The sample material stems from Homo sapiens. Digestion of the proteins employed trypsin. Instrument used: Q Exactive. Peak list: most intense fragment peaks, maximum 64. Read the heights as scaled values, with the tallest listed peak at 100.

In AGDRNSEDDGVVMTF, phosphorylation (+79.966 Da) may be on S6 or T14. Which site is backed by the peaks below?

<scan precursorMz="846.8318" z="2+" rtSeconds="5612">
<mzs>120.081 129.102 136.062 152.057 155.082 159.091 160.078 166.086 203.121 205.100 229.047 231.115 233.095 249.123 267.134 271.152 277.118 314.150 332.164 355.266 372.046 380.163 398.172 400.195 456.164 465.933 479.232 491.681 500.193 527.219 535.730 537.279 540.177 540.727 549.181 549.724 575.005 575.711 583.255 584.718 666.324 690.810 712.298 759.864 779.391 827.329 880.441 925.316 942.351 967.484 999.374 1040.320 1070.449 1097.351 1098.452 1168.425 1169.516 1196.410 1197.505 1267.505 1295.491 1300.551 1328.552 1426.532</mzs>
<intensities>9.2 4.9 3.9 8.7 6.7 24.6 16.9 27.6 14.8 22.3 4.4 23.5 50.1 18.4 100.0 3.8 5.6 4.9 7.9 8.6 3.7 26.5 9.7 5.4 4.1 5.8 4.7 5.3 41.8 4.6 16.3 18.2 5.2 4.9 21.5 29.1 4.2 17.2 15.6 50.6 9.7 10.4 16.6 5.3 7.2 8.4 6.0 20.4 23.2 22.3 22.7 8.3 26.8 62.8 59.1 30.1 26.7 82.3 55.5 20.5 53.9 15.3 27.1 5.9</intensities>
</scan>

The modification must be on S6, not on T14, to fit y2 at 267.134, b10 at 1097.351 and b11 at 1196.410. The site is S6: AGDRNS[+79.9663]EDDGVVMTF.

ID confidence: near certain, 99%
Peak identities: y1 = 166.09; y2 = 267.13; y3 = 398.17; b4 = 400.20; b8 = 925.32; b9 = 1040.32; b10 = 1097.35; b10^2 = 549.18; b11 = 1196.41; b12 = 1295.49; b13 = 1426.53; y2-H2O = 249.12; y3-H2O = 380.16; y4-H2O = 479.23; b6-H3PO4 = 583.26; b7-H3PO4 = 712.30; b8-H3PO4 = 827.33; b9-H3PO4 = 942.35; b10-H3PO4 = 999.37; b10-H3PO4^2 = 500.19; b10-H2O^2 = 540.18; b11-H3PO4 = 1098.45; b11-H3PO4^2 = 549.72; b12-H3PO4 = 1197.51; b13-H3PO4 = 1328.55; a11 = 1168.43; internal VM-CO = 203.12; internal MT-CO = 205.10; internal VM = 231.12; internal MT = 233.10; internal RN = 271.15; internal VMT = 332.16; immonium F = 120.08